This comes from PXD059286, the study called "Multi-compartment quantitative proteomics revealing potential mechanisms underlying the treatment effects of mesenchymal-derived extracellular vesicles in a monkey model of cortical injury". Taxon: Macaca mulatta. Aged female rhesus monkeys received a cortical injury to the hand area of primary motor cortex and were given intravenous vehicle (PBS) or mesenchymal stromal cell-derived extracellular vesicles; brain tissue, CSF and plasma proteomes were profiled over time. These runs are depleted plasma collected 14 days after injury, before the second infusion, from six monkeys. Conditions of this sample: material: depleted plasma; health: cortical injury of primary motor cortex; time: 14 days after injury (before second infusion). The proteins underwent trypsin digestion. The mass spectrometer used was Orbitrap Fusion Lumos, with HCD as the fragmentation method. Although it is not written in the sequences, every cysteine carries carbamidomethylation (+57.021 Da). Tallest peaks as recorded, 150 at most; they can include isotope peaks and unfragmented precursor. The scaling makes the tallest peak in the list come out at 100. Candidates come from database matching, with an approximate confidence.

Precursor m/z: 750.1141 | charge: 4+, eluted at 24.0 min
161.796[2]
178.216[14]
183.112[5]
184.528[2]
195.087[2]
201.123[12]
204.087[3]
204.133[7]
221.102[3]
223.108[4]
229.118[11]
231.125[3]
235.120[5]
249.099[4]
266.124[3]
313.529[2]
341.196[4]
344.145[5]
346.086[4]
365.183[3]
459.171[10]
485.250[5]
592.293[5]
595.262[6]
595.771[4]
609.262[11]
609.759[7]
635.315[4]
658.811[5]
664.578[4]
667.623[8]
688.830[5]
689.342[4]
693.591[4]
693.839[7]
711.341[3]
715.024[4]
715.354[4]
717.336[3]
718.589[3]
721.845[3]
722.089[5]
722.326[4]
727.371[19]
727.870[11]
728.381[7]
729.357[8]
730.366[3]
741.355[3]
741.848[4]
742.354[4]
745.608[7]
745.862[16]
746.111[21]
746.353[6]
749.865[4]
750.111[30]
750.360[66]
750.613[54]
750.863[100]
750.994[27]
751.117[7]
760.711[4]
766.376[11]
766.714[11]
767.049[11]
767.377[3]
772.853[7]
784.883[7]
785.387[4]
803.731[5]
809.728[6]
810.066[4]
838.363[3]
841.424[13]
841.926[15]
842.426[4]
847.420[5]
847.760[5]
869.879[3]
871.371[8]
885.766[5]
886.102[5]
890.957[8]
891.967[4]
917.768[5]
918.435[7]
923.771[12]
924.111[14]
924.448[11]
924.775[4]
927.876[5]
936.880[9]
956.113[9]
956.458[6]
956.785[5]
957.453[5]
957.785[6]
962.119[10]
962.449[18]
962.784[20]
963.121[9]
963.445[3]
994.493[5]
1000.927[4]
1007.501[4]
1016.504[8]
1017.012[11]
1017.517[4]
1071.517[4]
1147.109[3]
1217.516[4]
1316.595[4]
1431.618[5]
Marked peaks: 204.133 [y2+], 341.196 [y3+], 592.293 [y6+], 729.357 [y7+], 365.183 [y7++], 994.493 [y9+], 727.371 [y13++], 485.250 [y13+++], 784.883 [y14++], 841.424 [y15++], 890.957 [y16++], 1016.504 [y19++], 766.376 [y21+++], 923.771 [y25+++], 962.119 [y26+++], 721.845 [y26++++], 229.118 [b2+], 344.145 [b3+], 459.171 [b4+], 838.363 [b7+], 1217.516 [b11+], 609.262 [b11++], 1316.595 [b12+], 772.853 [b14++], 869.879 [b16++], 1007.501 [y19-H2O++], 1071.517 [y20-H2O++], 201.123 [a2+], 745.608 [parent-H2O++++], 745.862 [parent-NH3++++], 750.111 [parent++++], 195.087 [internal-GH], 266.124 [internal-HQ], 346.086 [internal-DDD], 609.759 [b11++ iso1], 722.089 [y26++++ iso1], 727.870 [y13++ iso1], 730.366 [y7+ iso1], 746.111 [parent-NH3++++ iso1], 750.360 [parent++++ iso1], 750.613 [parent++++ iso2], 750.863 [parent++++ iso3], 766.714 [y21+++ iso1], 767.049 [y21+++ iso2], 785.387 [y14++ iso1], 841.926 [y15++ iso1], 842.426 [y15++ iso2], 924.111 [y25+++ iso1], 924.448 [y25+++ iso2], 924.775 [y25+++ iso3], 962.449 [y26+++ iso1], 962.784 [y26+++ iso2], 963.121 [y26+++ iso3], 1017.012 [y19++ iso1], 1017.517 [y19++ iso2]
Proposed sequence: LDDDLEHQGGHVLDHGHKHKHGHGHGK, 99%
Modifications: none
Chemical formula: C127H189N47O39
Share of listed intensity explained: 69%
Backbone bonds with an ion: 17 of 26
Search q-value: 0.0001
From protein: Cystatin kininogen-type domain-containing protein (KNG1, G7MK69)
Residues: 479-505
Protein's organism: Macaca mulatta
Precursor neutral mass: 2996.427 Da